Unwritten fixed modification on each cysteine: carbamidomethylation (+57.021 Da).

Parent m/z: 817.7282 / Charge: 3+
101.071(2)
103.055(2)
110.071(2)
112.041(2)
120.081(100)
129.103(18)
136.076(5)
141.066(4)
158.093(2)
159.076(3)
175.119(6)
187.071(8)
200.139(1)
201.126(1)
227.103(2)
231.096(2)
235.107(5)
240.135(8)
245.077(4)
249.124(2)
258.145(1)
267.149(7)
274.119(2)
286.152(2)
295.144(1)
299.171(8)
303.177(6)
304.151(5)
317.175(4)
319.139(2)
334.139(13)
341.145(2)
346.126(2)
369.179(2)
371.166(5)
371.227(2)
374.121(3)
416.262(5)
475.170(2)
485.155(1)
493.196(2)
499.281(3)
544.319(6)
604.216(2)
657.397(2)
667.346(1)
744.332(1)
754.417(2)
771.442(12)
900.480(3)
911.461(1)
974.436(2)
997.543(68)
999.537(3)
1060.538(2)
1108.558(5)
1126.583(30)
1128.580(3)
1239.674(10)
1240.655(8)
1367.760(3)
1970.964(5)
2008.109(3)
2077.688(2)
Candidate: ADFFTEDEEKIEPENLQLGAR (confidence 0.99)
Modified residues: none
Elemental formula: C107H163N27O39
Calculated mass: 2450.1601 Da
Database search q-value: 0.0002
From protein: Alpha-2-macroglobulin domain-containing protein (TPE_2584, S6A540)
Precursor neutral mass: 2450.163 Da
Order not fixed by the main ion series: A1-D2, T5-E9, G19-A20
Fragment assignments: 101.071 is Imm-Q; 120.081 is Imm-F; 158.093 is y1-NH3+; 159.076 is a2+; 175.119 is y1+; 187.071 is b2+; 227.103 is internal EP; 231.096 is internal TE; 240.135 is internal EK-H2O; 245.077 is internal ED; 249.124 is internal FT; 258.145 is internal EK; 267.149 is internal FF-CO; 286.152 is y3-NH3+; 295.144 is internal FF; 299.171 is internal QLG; 303.177 is y3+; 334.139 is b3+; 341.145 is internal PEN; 346.126 is internal TED; 371.227 is internal EKI; 374.121 is internal EDE; 416.262 is y4+; 475.170 is internal TEDE; 499.281 is y9++; 544.319 is y5+; 657.397 is y6+; 754.417 is y7-NH3+; 771.442 is y7+; 900.480 is y8+; 997.543 is y9+; 1126.583 is y10+; 1239.674 is y11+; 1367.760 is y12+; 1970.964 is y17+

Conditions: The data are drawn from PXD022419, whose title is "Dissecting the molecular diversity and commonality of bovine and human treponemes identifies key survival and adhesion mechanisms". Conditions of this sample: organism: Treponema pedis; material: cell pellet. The enzyme used for digestion was trypsin. Measurements were performed with Q Exactive as the instrument.